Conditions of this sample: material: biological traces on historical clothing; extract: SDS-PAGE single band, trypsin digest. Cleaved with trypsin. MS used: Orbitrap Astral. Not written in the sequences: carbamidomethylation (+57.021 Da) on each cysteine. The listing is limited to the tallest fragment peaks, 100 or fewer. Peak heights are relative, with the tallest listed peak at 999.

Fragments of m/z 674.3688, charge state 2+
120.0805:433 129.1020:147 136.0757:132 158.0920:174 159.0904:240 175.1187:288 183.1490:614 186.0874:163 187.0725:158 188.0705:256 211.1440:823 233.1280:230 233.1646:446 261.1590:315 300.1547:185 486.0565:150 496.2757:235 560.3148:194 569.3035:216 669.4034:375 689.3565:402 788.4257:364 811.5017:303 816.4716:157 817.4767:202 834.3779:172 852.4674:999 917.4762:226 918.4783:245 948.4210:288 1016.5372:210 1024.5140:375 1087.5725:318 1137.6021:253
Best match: FLADLVEGTQVR
Confidence: 99%
PTMs: none | Precursor mass error: +2.7 ppm | Share of listed intensity explained: 30% | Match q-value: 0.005 | Precursor neutral mass: 1346.723 Da | Order not shown by the fragments: F1-L2, D4-V6, G8-V11
Fragment annotation: 175.1187 is y1, 689.3565 is y6, 1016.5372 is y9, 1087.5725 is y10, 261.1590 is b2, 788.4257 is b7, 158.0920 is y1-NH3, 233.1646 is a2, 300.1547 is internal-LAD, 120.0805 is imm. F